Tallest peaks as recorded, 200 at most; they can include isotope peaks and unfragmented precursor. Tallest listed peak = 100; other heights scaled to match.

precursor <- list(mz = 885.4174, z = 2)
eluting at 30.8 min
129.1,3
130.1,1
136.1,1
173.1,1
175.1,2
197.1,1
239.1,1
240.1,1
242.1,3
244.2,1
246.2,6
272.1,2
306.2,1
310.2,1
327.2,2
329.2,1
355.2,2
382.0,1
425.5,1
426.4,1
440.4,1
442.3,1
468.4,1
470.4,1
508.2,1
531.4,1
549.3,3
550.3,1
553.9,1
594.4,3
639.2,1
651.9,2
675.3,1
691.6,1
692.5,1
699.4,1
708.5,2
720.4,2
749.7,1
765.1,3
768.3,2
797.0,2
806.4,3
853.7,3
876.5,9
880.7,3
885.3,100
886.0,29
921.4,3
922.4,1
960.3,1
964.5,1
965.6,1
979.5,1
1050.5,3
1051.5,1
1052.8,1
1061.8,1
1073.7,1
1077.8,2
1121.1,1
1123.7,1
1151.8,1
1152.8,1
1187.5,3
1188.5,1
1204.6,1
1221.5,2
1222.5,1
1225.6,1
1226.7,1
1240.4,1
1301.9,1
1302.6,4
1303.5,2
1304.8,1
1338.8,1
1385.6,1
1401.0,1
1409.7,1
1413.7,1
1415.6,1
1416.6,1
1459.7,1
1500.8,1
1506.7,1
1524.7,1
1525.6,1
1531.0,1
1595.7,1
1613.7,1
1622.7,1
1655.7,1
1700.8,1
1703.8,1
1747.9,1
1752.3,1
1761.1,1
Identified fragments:
* 175.1 = y1 +R
* 246.2 = y2 +A
* 549.3 = y5 +TSD
* 806.4 = y8 +AAD
* 921.4 = y9 +D
* 1050.5 = y10 +E
* 1187.5 = y11 +H
* 594.4 = y11^2
* 1302.6 = y12 +D
* 651.9 = y12^2
* 1415.6 = y13 +L
* 708.5 = y13^2
* 765.1 = y14^2 +L
* 129.1 = b2 +AG
* 242.1 = b3 +L
* 355.2 = b4 +L
* 468.4 = b5 +L
* 720.4 = b7 +DH
* 425.5 = b8^2 +E
* 964.5 = b9 +D
* 553.9 = b11^2 +AA
* 1221.5 = b12 +D
* 1409.7 = b14 +TS
* 1524.7 = b15 +D
* 1595.7 = b16 +A
* 531.4 = y5-18
* 699.4 = y13-18^2
* 1204.6 = b12-17
* 1304.8 = b13-18
* 1506.7 = b15-18
* 327.2 = a4
* 440.4 = a5
* 692.5 = a7
* 876.5 = precursor-18^2
* 550.3 = y5 M+1
* 922.4 = y9 M+1
* 965.6 = b9 M+1
* 1051.5 = y10 M+1
* 1188.5 = y11 M+1
* 1222.5 = b12 M+1
* 1303.5 = y12 M+1
* 1416.6 = y13 M+1
* 1525.6 = b15 M+1
Candidate peptides:
- AGLLLDHEDAADTSDAR (0.99)
PTMs: none
Share of listed intensity explained: 31%
Bonds covered: 13 of 16
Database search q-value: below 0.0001
Protein's organism: Mus musculus
Neutral mass: 1768.820 Da
Stretches of unproven order: A1-G2, T13-S14

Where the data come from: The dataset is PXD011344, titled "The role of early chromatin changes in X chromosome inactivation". Origin (species): Mus musculus. Recorded for this sample: strain: TX1072 female embryonic stem cell line or derived clone; material: embryonic stem cell nuclear extract; extract: anti-FLAG immunoprecipitation, on-bead digest. Enzyme used for proteolysis: trypsin. The fragmentation method was HCD, and the measurements were made on Orbitrap Fusion. MS2 resolution: low (0.5 m/z tolerance).